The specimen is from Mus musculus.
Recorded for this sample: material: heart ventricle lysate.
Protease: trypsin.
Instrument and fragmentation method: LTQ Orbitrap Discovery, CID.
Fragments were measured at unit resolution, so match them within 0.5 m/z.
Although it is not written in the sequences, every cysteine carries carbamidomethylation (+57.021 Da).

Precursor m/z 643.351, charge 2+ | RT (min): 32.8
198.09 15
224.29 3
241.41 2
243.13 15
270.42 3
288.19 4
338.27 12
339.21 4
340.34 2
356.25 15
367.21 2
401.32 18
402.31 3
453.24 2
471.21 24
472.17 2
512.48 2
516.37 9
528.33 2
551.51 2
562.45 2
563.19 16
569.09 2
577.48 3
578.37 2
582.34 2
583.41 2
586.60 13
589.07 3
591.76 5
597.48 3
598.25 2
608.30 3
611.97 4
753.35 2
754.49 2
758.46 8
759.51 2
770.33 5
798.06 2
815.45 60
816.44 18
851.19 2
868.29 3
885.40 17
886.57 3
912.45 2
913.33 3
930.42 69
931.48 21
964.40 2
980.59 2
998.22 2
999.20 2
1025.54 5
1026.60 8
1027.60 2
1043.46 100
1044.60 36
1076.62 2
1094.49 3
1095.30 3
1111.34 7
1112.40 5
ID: ELQRENDLLR, very high
Formula: C53H92N18O19
Matched intensity: 39%
Cleavages seen: 4 of 9
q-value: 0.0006
Neutral mass: 1284.687 Da
Ions assigned:
- b2, 243.13
- y2, 288.19
- y3, 401.32
- y3 iso1, 402.31
- y4, 516.37
- b6, 770.33
- b7-NH3, 868.29
- b7, 885.40
- b7 iso1, 886.57
- b8-H2O, 980.59
- y8-H2O, 1025.54
- y8-NH3, 1026.60
- y8-NH3 iso1, 1027.60
- y8, 1043.46
- y8 iso1, 1044.60
- b9-NH3, 1094.49